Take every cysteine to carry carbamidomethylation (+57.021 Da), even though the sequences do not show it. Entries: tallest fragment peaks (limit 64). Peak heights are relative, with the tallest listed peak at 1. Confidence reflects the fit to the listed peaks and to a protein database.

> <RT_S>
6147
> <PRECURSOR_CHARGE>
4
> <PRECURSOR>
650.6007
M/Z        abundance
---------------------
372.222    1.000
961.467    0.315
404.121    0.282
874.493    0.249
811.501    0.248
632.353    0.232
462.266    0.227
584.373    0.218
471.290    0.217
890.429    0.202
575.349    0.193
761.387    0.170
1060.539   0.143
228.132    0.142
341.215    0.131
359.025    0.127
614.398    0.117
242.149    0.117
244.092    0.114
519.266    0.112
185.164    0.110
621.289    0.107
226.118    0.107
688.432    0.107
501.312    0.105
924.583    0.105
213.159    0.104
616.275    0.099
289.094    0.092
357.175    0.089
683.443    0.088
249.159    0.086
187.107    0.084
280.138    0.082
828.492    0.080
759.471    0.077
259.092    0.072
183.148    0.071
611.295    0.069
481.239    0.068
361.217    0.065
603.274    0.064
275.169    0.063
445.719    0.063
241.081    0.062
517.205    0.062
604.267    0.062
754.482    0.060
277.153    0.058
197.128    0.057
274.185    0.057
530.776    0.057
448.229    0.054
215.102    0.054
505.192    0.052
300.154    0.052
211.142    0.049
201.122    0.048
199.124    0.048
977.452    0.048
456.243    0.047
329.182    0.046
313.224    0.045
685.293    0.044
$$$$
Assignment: AAHPAAIEEAVCGADLVIGAVLVPGAK
ID confidence: very high
Mods: only the fixed ones
Chemical formula: C115H191N31O35S
Calculated mass: 2598.3840 Da
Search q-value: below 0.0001
Measured neutral mass: 2598.374 Da
Stretches of unproven order: A1-H3, P4-A5, C12-V17, G25-K27
Marked peaks: 275.169 y3 | 372.222 y4 | 471.290 y5 | 584.373 y6 | 683.443 y7 | 754.482 y8 | 811.501 y9 | 924.583 y10 | 280.138 b3 | 448.229 b5 | 519.266 b6 | 632.353 b7 | 761.387 b8 | 890.429 b9 | 445.719 b9^2+ | 961.467 b10 | 481.239 b10^2+ | 1060.539 b11 | 530.776 b11^2+ | 201.122 y2-17 | 185.164 int LV-28 | 197.128 int VP | 213.159 int LV | 226.118 int PGA | 228.132 int GAV | 241.081 int EE-18 | 242.149 int IGA | 244.092 int GAD | 259.092 int EE | 289.094 int CGA | 300.154 int EAV | 341.215 int VIGA | 357.175 int GADL | 404.121 int CGAD
Looks chimeric with: QTEYVLQDVDALLTSVR (3+), giving 274.185 y2 | 361.217 y3 | 462.266 y4 | 575.349 y5 | 621.289 b5 | 688.432 y6 | 759.471 y7 | 874.493 y8 | 977.452 b8

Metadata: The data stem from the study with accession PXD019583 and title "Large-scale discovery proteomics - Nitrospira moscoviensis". The specimen is from Nitrospira moscoviensis. The sample: run type: fraction series; strain: M-1; genome: NZ_CP011801.1; material: cells; medium: NOB mineral salts medium with nitrite; setting: membrane bioreactor, steady state; extract: soluble protein fraction, high pH reversed-phase fractionated; fraction: high pH fraction 6. enzyme=trypsin. Acquisition was done on Q Exactive.